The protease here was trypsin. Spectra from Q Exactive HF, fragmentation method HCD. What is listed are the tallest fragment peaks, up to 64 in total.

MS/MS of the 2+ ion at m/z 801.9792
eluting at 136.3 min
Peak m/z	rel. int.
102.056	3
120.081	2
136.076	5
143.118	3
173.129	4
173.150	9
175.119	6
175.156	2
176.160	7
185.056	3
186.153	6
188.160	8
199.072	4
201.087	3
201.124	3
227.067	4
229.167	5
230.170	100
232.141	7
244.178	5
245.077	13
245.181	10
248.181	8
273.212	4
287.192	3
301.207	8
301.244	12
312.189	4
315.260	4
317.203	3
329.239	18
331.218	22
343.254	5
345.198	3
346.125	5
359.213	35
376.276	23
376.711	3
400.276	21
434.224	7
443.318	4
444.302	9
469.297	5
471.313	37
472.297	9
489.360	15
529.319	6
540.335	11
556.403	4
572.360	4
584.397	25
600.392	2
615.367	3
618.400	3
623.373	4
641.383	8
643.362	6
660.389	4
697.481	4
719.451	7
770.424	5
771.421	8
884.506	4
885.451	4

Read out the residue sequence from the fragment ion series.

For the precursor at m/z 801.9792 in charge state 2+, the neutral mass is 1601.944 Da.

From the C-terminus, the y series, with water plus one proton (19.018) as its origin:
y1 376.276: +357.258 = K(+229.16)
y2 489.360: +113.084 = L/I
y3 618.400: +129.040 = E
y4 719.451: +101.051 = T
Going from the last y ion to the whole peptide (MH+): 883.50 = an unread stretch

b series, N-terminal residue first, counted from a proton (1.007):
b1 359.213: +358.206 = E with the terminal +229.16
b2 472.297: +113.084 = L/I
b3 529.319: +57.022 = G
b4 643.362: +114.043 = N
b5 771.421: +128.059 = Q
b6 884.506: +113.085 = L/I

Peptide match (+229.16)-EIGNQITELK(+229.16); calc. mass 1601.939 Da. Caveat: nothing in these steps tells L from I.

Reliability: 0.99
Annotated peaks:
m/z 376.276: y1
m/z 489.360: y2
m/z 618.400: y3
m/z 719.451: y4
m/z 359.213: b1
m/z 472.297: b2
m/z 529.319: b3
m/z 643.362: b4
m/z 771.421: b5
m/z 884.506: b6
m/z 600.392: y3-H2O
m/z 331.218: a1
m/z 444.302: a2
m/z 615.367: a4
m/z 102.056: immonium E
m/z 230.170: tag ion